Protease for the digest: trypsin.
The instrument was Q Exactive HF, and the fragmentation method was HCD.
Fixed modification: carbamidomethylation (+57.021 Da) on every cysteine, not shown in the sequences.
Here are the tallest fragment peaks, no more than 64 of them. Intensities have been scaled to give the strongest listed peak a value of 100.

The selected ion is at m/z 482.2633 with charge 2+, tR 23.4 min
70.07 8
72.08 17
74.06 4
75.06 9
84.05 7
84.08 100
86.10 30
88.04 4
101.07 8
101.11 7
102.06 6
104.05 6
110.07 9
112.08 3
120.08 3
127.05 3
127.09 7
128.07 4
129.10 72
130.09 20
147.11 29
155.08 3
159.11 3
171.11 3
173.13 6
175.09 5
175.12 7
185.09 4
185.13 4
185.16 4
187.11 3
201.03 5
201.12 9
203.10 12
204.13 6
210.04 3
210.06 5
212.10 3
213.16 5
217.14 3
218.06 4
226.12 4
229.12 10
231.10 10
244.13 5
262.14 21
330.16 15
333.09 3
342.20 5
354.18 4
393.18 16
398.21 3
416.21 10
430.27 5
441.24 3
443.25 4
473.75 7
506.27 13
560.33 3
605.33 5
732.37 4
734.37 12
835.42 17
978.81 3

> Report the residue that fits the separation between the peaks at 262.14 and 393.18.
Difference 131.04, in line with methionine (M) (residue mass 131.04).

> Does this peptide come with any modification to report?
No, nothing to report.

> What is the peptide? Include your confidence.
KTEVLMDK
Posterior probability: 0.99

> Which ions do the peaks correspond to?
{"72.08": "imm(V)", "74.06": "imm(T)", "84.05": "imm(E-H2O)", "84.08": "imm(K-NH3)", "86.10": "imm(L/I)", "88.04": "imm(D)", "101.11": "a1", "102.06": "imm(E)", "104.05": "imm(M)", "129.10": "y1-H2O", "130.09": "y1-NH3", "147.11": "y1", "244.13": "y2-H2O", "262.14": "y2", "330.16": "internal-TEV", "342.20": "internal-EVL", "393.18": "y3", "441.24": "b4-NH3", "443.25": "internal-TEVL", "473.75": "precursor-NH3(2+)", "506.27": "y4", "605.33": "y5", "734.37": "y6", "835.42": "y7"}

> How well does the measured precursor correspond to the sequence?
The m/z should be 482.2626 in theory, so the error is +1.4 ppm.

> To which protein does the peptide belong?
Protein containing ALS2cr12 (ALS2CR12) signature (B0507.8, Q22882, Caenorhabditis elegans), residues 159 to 166.